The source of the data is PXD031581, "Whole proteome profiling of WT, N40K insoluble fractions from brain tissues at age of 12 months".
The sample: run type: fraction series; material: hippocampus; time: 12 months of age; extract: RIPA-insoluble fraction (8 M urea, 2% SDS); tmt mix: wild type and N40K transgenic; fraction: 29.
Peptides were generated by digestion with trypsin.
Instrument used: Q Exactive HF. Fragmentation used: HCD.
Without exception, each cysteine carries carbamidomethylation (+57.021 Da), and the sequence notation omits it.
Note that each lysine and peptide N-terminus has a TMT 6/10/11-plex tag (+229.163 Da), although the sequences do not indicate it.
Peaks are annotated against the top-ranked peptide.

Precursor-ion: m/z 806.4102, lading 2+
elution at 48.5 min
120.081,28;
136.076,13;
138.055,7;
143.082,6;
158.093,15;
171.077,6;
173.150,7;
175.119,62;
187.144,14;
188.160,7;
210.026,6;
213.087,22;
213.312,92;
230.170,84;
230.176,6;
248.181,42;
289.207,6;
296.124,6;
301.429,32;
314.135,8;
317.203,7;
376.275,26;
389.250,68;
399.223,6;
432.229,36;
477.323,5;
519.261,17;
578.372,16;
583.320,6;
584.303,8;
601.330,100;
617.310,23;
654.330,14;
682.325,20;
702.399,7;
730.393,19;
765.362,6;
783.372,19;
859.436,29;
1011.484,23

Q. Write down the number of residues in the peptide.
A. Number of residues: 12.

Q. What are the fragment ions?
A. 136.08: imm. Y | 158.09: y(1)-17 | 175.12: y(1) | 213.09: DP internal | 230.17: tag ion | 289.21: a(1) | 296.12: PDT-18 internal | 314.14: PDT internal | 317.20: b(1) | 389.25: y(3) | 432.23: b(2) | 519.26: b(3) | 583.32: y(5)-18 | 584.30: y(5)-17 | 601.33: y(5) | 654.33: a(4) | 682.33: b(4) | 765.36: b(5)-18 | 783.37: b(5) | 1011.48: b(7)

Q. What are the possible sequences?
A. SDSYTLDPDTLR - 99%

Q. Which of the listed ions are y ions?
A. y1, y3 and y5.

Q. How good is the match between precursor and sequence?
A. We calculate m/z 806.4068, so the error is +4.2 ppm.